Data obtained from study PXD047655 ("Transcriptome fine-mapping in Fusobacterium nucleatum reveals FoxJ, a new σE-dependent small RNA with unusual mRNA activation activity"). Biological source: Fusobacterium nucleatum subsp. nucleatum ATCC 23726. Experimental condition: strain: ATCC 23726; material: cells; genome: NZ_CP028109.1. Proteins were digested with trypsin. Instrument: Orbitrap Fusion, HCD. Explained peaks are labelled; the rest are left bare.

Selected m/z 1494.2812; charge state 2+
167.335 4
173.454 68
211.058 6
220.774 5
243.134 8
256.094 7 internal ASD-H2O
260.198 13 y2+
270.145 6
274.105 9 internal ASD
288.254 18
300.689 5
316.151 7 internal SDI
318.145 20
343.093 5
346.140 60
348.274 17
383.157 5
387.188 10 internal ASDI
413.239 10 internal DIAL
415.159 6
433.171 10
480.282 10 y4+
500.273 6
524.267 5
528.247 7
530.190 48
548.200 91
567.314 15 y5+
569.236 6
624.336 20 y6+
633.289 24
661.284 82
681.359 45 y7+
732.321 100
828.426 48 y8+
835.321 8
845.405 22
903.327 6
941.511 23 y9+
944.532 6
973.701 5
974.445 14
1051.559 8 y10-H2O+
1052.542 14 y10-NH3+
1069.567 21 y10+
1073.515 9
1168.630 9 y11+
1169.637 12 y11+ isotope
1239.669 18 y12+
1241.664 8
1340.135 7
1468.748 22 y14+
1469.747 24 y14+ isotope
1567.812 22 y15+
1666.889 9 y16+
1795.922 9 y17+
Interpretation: MAKQYASDIALEVVNDAVQIFGGSGYLK
ID confidence: strong
Modifications: none
Calculated mass: 2986.5110 Da
Protein: Rubredoxin (bcd, D5RDA0)
Species: Fusobacterium nucleatum
Order not fixed by the main ion series: M1-L11, N15-D16, G25-Y26, L27-K28